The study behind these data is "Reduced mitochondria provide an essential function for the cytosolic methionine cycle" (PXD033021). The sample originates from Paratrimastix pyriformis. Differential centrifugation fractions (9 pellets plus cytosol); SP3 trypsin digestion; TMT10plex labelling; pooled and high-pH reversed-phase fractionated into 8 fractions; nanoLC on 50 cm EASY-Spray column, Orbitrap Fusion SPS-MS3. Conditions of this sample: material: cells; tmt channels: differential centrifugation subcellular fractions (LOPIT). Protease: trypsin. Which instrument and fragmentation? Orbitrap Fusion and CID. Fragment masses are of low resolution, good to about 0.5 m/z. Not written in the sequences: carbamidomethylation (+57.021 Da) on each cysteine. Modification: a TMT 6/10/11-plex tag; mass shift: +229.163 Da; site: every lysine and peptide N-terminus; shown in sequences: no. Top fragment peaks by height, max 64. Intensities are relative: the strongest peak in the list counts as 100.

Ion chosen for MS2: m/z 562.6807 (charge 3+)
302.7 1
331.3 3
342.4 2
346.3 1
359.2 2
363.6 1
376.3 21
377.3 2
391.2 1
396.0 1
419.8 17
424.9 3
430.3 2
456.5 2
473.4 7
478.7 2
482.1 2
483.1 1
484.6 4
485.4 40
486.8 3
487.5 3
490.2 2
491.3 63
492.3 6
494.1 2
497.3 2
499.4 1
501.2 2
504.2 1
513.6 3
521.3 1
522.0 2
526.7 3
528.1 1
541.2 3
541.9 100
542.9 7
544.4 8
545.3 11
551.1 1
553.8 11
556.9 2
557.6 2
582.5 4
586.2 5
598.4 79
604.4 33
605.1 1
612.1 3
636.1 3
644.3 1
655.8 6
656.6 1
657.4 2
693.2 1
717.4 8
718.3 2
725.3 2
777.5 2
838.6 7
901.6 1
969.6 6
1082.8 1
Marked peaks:
m/z 376.3: y1
m/z 491.3: y2
m/z 604.4: y3
m/z 717.4: y4
m/z 424.9: y5^2
m/z 497.3: b3
m/z 838.6: b6
m/z 419.8: b6^2
m/z 969.6: b7
m/z 485.4: b7^2
m/z 541.9: b8^2
m/z 598.4: b9^2
m/z 655.8: b10^2
m/z 473.4: y2-H2O
m/z 377.3: y1 isotope
m/z 492.3: y2 isotope
m/z 718.3: y4 isotope
ID: APVDLLMLLDK (confidence 0.99)
Modifications: only the fixed ones
Formula: C72[13C]8H138N14[15N]2O20S
Theoretical neutral mass: 1685.0203 Da
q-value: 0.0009
Source protein: VWFA domain-containing protein (PAPYR_2428, A0ABQ8UX80)
Residues: 39-49
Precursor neutral mass: 1685.020 Da
Cleavage: one end was not made by the enzyme
Order not shown by the fragments: A1-V3, D4-L6